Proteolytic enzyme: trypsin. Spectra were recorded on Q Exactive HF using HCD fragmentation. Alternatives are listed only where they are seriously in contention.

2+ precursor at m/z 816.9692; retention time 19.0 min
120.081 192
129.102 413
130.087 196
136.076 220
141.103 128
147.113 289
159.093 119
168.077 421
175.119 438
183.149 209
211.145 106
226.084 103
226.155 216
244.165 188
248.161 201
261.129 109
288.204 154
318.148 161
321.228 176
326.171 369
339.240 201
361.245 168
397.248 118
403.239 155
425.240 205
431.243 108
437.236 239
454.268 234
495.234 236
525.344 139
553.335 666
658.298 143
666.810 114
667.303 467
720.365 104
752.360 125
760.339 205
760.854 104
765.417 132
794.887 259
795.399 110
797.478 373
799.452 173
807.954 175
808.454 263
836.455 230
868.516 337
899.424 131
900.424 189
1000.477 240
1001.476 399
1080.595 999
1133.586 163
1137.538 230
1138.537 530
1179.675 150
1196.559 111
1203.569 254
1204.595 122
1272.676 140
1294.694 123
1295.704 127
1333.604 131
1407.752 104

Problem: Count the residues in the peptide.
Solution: The peptide is 15 residues long.

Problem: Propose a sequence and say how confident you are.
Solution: KPIDVPDAPPIELTK [0.99]

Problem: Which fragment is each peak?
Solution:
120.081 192 ?
129.102 413 y1-H2O
130.087 196 y1-NH3
136.076 220 ?
141.103 128 ?
147.113 289 y1
159.093 119 ?
168.077 421 ?
175.119 438 ?
183.149 209 ?
211.145 106 ?
226.084 103 ?
226.155 216 b2
244.165 188 ?
248.161 201 y2
261.129 109 ?
288.204 154 ?
318.148 161 ?
321.228 176 b3-H2O
326.171 369 int PID
339.240 201 b3
361.245 168 y3
397.248 118 ?
403.239 155 ?
425.240 205 int PIDV
431.243 108 ?
437.236 239 b4-NH3
454.268 234 b4
495.234 236 ?
525.344 139 a5
553.335 666 b5
658.298 143 ?
666.810 114 ?
667.303 467 ?
720.365 104 ?
752.360 125 ?
760.339 205 ?
760.854 104 ?
765.417 132 b7
794.887 259 ?
795.399 110 ?
797.478 373 y7
799.452 173 ?
807.954 175 precursor-H2O 2+
808.454 263 precursor-NH3 2+
836.455 230 b8
868.516 337 y8
899.424 131 ?
900.424 189 ?
1000.477 240 ?
1001.476 399 ?
1080.595 999 y10
1133.586 163 ?
1137.538 230 ?
1138.537 530 ?
1179.675 150 y11
1196.559 111 ?
1203.569 254 ?
1204.595 122 ?
1272.676 140 b12
1294.694 123 y12
1295.704 127 y12 13C
1333.604 131 ?
1407.752 104 ?

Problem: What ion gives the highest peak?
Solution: The signal at m/z 1080.595 is annotated y10: the last 10 residues (PDAPPIELTK), charge 1+.

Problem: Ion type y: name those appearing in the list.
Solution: y1, y2, y3, y7, y8, y10, y11 and y12.